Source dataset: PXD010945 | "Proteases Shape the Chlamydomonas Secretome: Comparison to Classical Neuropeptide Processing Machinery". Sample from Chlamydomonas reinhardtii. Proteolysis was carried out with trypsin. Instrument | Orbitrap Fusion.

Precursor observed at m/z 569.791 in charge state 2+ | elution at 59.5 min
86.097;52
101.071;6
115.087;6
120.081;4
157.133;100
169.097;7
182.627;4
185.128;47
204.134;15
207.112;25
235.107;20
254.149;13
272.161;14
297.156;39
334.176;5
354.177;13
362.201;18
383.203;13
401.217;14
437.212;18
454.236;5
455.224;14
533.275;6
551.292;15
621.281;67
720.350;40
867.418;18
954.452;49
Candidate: AISFVGSDSAGK
ID confidence: 99%
Mods: none | Elemental formula: C49H79N13O18 | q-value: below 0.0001 | Organism: Chlamydomonas reinhardtii | Precursor neutral mass: 1137.567 Da | Order not fixed by the main ion series: A1-I2, G6-D8, S9-A10, G11-K12
Peak labels:
L/I immonium	86.097
F immonium	120.081
a2	157.133
b2	185.128
y2	204.134
int SF-CO	207.112
int SF	235.107
b3-H2O	254.149
b3	272.161
int SFV	334.176
y4	362.201
b4-H2O	401.217
y7	621.281
y8	720.350
y9	867.418
y10	954.452